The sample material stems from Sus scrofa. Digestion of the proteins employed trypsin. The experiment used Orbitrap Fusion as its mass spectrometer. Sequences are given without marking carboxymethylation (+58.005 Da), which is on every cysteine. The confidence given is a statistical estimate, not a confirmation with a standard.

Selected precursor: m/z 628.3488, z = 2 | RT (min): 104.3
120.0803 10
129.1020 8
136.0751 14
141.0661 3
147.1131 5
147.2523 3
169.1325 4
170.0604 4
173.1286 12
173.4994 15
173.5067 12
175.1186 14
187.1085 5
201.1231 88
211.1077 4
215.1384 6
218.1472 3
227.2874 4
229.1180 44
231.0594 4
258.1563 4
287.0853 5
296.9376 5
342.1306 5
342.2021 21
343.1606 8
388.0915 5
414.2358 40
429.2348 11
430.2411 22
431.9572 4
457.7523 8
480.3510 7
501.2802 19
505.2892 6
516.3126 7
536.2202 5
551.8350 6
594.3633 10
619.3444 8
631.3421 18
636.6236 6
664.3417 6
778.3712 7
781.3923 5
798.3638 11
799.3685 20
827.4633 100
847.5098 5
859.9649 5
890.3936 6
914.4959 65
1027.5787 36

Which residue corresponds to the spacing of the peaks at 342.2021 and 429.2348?
The gap comes to 87.0327. The residue that fits is serine (S), residue mass 87.0320.

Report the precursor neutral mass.
Multiplying (m/z − 1.00728) by 2 gives a neutral mass of 1254.683 Da.

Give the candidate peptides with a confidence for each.
DILSPVDIIDR
Probability: 0.99

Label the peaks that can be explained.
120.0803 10 n/a
129.1020 8 n/a
136.0751 14 n/a
141.0661 3 n/a
147.1131 5 n/a
147.2523 3 n/a
169.1325 4 n/a
170.0604 4 n/a
173.1286 12 n/a
173.4994 15 n/a
173.5067 12 n/a
175.1186 14 y1
187.1085 5 n/a
201.1231 88 a2
211.1077 4 b2-H2O
215.1384 6 n/a
218.1472 3 n/a
227.2874 4 n/a
229.1180 44 b2
231.0594 4 n/a
258.1563 4 n/a
287.0853 5 n/a
296.9376 5 n/a
342.1306 5 n/a
342.2021 21 b3
343.1606 8 n/a
388.0915 5 n/a
414.2358 40 y7^2+
429.2348 11 b4
430.2411 22 n/a
431.9572 4 n/a
457.7523 8 y8^2+
480.3510 7 n/a
501.2802 19 n/a
505.2892 6 y9-H2O^2+
516.3126 7 y4
536.2202 5 n/a
551.8350 6 n/a
594.3633 10 n/a
619.3444 8 prec-H2O^2+
631.3421 18 y5
636.6236 6 n/a
664.3417 6 n/a
778.3712 7 n/a
781.3923 5 n/a
798.3638 11 n/a
799.3685 20 n/a
827.4633 100 y7
847.5098 5 n/a
859.9649 5 n/a
890.3936 6 n/a
914.4959 65 y8
1027.5787 36 y9
Another precursor seems to contribute: LPNGLVIASLENYAPASR (3+), giving 430.2411 is y4, 501.2802 is y5, 594.3633 is b6, 664.3417 is y6